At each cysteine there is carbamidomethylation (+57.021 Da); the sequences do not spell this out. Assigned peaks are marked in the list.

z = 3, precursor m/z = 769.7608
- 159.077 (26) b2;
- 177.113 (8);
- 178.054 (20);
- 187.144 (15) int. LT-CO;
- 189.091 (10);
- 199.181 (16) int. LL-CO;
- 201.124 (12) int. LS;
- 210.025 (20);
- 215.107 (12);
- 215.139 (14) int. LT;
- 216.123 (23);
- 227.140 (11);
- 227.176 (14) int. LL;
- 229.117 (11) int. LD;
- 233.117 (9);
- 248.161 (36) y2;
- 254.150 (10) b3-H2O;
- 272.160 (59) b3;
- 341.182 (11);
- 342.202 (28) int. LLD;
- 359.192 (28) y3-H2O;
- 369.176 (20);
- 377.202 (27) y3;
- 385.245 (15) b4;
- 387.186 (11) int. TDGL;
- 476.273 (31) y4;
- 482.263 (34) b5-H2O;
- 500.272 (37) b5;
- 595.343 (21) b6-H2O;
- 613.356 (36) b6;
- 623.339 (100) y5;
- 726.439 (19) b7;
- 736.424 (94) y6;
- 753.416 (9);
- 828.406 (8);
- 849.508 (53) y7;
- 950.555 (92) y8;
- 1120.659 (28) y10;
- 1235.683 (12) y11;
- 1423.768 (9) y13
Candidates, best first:
- SALLDLLSASTDGLTLIFVETK, secure, 99%
Modified residues: none | Elemental formula: C104H175N23O35 | Precursor mass error: -0.7 ppm | Share of listed intensity explained: 85% | Backbone bonds with an ion: 16 of 21 | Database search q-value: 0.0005 | Protein: ATP-dependent RNA helicase DED1 (DED1, P06634) | Order not fixed by the main ion series: S1-A2, S8-A9, S10-T11, G13-L14, T21-K22

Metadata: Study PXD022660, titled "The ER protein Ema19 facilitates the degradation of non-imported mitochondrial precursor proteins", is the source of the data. The study covers Chlamydomonas reinhardtii and Saccharomyces cerevisiae. Sample conditions: material: cell lysate; medium: full medium with 2% glucose; extract: GFP-Trap co-immunoprecipitation, on-bead tryptic digest. For digestion, trypsin was used. Instrument for these spectra: Q Exactive HF. Where isotope peaks gave a fragment's charge, it was converted to its singly charged m/z.